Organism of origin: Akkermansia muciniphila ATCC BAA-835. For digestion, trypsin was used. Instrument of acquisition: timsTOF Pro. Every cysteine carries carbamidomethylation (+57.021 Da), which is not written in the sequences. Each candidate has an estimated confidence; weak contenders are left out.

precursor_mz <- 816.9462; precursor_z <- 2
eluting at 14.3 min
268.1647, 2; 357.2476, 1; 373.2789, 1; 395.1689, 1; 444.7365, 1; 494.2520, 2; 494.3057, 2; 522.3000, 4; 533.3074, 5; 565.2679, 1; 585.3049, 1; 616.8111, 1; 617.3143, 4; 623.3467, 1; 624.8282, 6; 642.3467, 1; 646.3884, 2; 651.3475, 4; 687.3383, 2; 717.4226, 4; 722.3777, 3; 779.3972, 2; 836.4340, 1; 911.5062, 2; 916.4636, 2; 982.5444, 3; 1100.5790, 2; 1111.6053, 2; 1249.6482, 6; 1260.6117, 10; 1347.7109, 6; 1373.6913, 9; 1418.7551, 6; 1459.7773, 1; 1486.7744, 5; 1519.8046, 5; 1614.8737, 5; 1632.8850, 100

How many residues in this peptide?
The peptide is 15 residues long.

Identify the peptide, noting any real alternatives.
ITAVHEAGHAICLLK, probability 99%

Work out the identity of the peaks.
268.16  b(3)-H2O
373.28  y(3)
494.25  b(10) 2+
494.31  a(5)
522.30  b(5)
533.31  y(4)
623.35  a(6)
624.83  y(11) 2+
646.39  y(5)
651.35  b(6)
717.42  y(6)
722.38  b(7)
779.40  b(8)
911.51  y(8)
916.46  b(9)
982.54  y(9)
1100.58  b(11)
1260.61  b(12)
1347.71  y(12)
1373.69  b(13)
1418.76  y(13)
1486.77  b(14)
1519.80  y(14)
1632.89  prec

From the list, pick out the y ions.
y3, y4, y5, y6, y8, y9, y11, y12, y13 and y14.